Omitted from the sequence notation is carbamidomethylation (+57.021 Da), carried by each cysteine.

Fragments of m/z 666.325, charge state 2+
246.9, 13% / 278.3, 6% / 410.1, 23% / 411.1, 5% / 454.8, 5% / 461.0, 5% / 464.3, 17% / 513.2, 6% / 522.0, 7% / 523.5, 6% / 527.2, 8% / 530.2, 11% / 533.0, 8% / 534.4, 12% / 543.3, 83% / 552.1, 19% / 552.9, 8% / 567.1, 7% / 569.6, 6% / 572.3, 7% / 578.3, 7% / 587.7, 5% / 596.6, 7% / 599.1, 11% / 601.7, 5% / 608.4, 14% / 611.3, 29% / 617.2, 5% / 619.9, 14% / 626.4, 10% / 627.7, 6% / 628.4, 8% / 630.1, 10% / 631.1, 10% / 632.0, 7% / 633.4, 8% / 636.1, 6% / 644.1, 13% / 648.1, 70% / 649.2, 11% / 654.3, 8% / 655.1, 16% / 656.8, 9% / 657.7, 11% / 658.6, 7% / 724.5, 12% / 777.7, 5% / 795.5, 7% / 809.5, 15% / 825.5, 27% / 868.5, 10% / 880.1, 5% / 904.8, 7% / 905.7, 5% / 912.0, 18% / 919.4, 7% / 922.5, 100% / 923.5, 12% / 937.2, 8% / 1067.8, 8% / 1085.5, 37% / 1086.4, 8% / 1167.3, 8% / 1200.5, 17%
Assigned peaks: 278.3 y2 +MK | 464.3 y4 +SV | 611.3 y5 +F | 724.5 y6 +L | 825.5 y7 +T | 922.5 y8 +P | 1085.5 y9 +Y | 543.3 y9^2 | 1200.5 y10 +D | 246.9 b2 +MD | 410.1 b3 +Y | 608.4 b5 +PT | 868.5 b7 +LF | 534.4 y9-H2O^2 | 411.1 b3+i | 923.5 y8+i | 1086.4 y9+i
Interpretation: MDYPTLFSVMK
Estimated confidence: 0.99
Runners-up: n/a
Calculated monoisotopic mass: 1330.6301 Da | Bonds covered: 8 of 10 | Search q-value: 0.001 | Source protein: Thimet oligopeptidase A, putative (Tb07.8P12.250, Q57U35)

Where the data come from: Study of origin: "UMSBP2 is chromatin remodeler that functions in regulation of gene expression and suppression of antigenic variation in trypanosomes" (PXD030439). Source organism: Trypanosoma brucei. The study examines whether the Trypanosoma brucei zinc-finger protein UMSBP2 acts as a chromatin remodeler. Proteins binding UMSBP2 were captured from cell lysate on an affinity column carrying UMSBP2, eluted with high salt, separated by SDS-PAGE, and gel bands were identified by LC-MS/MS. Experimental condition: material: cell lysate; treatment: affinity pull-down with TbUMSBP2 bait; extract: high-salt eluate, SDS-PAGE gel band, tryptic digest. Proteins were subjected to digestion with trypsin. The instrument was LTQ Orbitrap, and the fragmentation method was CID. Low-resolution MS/MS; allow 0.5 m/z on fragment masses.